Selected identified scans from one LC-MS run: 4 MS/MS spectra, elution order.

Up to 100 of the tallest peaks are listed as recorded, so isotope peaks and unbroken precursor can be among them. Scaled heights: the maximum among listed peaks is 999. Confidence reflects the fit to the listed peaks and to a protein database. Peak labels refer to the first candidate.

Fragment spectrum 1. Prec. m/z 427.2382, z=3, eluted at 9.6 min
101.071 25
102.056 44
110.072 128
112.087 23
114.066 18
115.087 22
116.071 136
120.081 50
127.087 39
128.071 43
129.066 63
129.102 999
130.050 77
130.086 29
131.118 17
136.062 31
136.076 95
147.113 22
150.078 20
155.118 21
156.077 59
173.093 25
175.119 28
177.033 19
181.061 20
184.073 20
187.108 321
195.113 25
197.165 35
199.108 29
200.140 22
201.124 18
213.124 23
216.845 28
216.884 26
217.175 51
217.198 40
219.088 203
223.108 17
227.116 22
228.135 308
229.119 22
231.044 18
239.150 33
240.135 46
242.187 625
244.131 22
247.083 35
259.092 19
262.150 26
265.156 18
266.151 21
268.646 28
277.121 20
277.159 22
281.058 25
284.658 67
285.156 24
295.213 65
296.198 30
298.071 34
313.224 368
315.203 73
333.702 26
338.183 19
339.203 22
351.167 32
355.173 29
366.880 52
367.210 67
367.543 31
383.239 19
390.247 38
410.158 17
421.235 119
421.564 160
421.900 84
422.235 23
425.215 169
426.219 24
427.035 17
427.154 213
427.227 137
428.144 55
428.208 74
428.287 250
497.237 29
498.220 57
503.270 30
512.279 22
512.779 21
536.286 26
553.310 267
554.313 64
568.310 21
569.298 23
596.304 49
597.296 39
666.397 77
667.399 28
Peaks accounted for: y2 (338.183), y3 (425.215), y4 (553.310), y4++ (277.159), y5 (666.397), y5++ (333.702), y6++ (390.247), y8++ (512.279), y4-NH3 (536.286), y4-NH3++ (268.646), y8-H2O++ (503.270), b2-H2O (239.150), b2-NH3 (240.135), b2-H2O++ (120.081), b5-H2O (596.304), b5-NH3 (597.296), a1 (101.071), p-H2O+++ (421.235), p-NH3+++ (421.564), imm. E (102.056), imm. R-NH3 (112.087), imm. Y (136.076), p-NH3+++ M+1 (421.900), p-NH3+++ M+2 (422.235), y3 M+1 (426.219), y8++ M+1 (512.779), y4 M+1 (554.313), y5 M+1 (667.399)
Top hit: QKDEIIKSRY (0.98)
Precursor error: -0.3 ppm | Measured neutral mass: 1278.693 Da | Residues whose order the peaks leave open: Q1-K2, D3-E4, R9-Y10

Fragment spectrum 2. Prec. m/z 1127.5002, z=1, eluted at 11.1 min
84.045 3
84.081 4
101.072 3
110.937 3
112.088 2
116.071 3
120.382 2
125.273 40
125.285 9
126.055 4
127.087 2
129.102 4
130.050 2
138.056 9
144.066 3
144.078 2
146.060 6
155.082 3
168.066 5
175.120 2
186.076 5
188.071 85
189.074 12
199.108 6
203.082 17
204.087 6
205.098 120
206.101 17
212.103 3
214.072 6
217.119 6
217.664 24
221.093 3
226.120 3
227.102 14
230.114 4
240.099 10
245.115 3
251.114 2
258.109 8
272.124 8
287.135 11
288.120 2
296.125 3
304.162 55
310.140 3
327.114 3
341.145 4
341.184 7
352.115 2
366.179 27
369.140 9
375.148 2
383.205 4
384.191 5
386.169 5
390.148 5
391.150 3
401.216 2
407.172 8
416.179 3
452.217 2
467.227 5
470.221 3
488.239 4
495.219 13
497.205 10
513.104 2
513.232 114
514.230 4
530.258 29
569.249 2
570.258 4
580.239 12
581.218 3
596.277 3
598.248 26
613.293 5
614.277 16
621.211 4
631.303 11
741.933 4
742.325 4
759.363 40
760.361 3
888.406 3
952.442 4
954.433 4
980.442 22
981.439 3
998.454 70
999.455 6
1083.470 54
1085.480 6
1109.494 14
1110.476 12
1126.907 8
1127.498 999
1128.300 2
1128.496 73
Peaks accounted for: y2 (304.162), y4 (530.258), y5 (631.303), y6 (759.363), y7 (888.406), b2 (240.099), b3 (369.140), b4 (497.205), b5 (598.248), b8 (980.442), y1-H2O (130.050), y4-NH3 (513.232), y5-H2O (613.293), y5-NH3 (614.277), y8-H2O (998.454), b5-H2O (580.239), b5-NH3 (581.218), a1 (84.045), a2 (212.103), a3 (341.145), p-H2O (1109.494), p-NH3 (1110.476), p (1127.498), int TP (199.108), int PE (227.102), int QT (230.114), int QE (258.109), int PER (383.205), int QEQ (386.169), imm. Q (101.072), imm. R-NH3 (112.088), y6 M+1 (760.361), b8 M+1 (981.439), y8-H2O M+1 (999.455), p M+1 (1128.496)
Top hit: (pyro)-QQEQTPERE (0.95)
Precursor error: +3.4 ppm | Measured neutral mass: 1126.493 Da | Residues whose order the peaks leave open: Q1-Q2, P6-E7

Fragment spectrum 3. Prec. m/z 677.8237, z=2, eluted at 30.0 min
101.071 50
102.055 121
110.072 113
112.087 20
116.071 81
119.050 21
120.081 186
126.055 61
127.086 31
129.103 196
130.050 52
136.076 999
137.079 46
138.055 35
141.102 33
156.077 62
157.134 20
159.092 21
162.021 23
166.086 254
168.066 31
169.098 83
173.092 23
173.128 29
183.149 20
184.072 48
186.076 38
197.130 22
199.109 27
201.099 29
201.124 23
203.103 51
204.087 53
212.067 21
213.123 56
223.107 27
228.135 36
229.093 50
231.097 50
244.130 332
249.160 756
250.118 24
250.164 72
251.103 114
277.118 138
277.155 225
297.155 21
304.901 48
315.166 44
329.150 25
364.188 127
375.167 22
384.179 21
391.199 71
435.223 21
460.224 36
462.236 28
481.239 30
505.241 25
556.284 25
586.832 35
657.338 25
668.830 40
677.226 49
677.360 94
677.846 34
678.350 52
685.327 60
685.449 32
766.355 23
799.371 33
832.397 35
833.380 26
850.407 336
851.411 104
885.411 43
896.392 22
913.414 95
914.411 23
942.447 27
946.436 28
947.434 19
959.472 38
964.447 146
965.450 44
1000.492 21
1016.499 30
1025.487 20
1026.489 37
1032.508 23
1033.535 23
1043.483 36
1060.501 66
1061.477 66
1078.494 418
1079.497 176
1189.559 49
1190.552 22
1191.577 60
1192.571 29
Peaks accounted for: y1 (166.086), y7 (850.407), y8 (964.447), y9 (1078.494), y10 (1191.577), b2 (277.155), b3 (391.199), b4 (505.241), b8 (959.472), b10 (1189.559), y2-H2O (277.118), y7-H2O (832.397), y7-NH3 (833.380), y8-H2O (946.436), b8-NH3 (942.447), b9-NH3 (1043.483), a2 (249.160), int NN-CO (201.099), int TE-CO (203.103), int LN (228.135), int NN (229.093), int TE (231.097), int PRSNT (556.284), int PRSNTE (685.327), imm. E (102.055), imm. R-NH3 (112.087), imm. F (120.081), imm. Y (136.076), imm. Y M+1 (137.079), a2 M+1 (250.164), y7 M+1 (851.411), y8-H2O M+1 (947.434), y8 M+1 (965.450), y9 M+1 (1079.497), b10 M+1 (1190.552), y10 M+1 (1192.571)
Top hit: YLNNPRSNTEF (0.99)
Precursor error: +1.1 ppm | Measured neutral mass: 1353.633 Da | Residues whose order the peaks leave open: P5-N8, T9-E10

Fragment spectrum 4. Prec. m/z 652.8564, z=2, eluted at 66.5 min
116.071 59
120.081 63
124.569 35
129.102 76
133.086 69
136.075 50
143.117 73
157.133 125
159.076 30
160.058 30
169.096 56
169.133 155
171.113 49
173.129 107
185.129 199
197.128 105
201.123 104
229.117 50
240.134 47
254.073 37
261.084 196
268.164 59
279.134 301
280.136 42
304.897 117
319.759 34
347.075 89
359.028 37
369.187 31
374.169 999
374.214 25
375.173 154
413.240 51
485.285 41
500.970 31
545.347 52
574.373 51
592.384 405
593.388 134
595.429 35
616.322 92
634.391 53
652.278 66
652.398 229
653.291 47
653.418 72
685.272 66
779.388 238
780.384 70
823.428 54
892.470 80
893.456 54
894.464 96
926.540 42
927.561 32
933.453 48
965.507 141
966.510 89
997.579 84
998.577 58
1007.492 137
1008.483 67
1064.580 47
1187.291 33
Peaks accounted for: y4 (485.285), y5 (616.322), y6 (779.388), y7 (892.470), y8 (1007.492), b2 (185.129), b4 (413.240), y3-NH3 (369.187), a2 (157.133), imm. Y (136.075)
Top hit: LALDIYMVNPR (0.99)
Precursor error: +1.8 ppm | Measured neutral mass: 1303.698 Da | Residues whose order the peaks leave open: L1-A2, V8-R11

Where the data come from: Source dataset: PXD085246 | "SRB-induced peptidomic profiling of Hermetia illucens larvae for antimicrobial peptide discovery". Taxonomy: Hermetia illucens. Recorded for this sample: material: whole larvae; time: fifth-instar larvae, 24 h after challenge; treatment: untreated control; extract: 8 M urea lysate, ultrafiltration filtrate (peptides). The peptides were not produced by a protease digestion step. MS instrument: Q Exactive HF-X | fragmentation: HCD.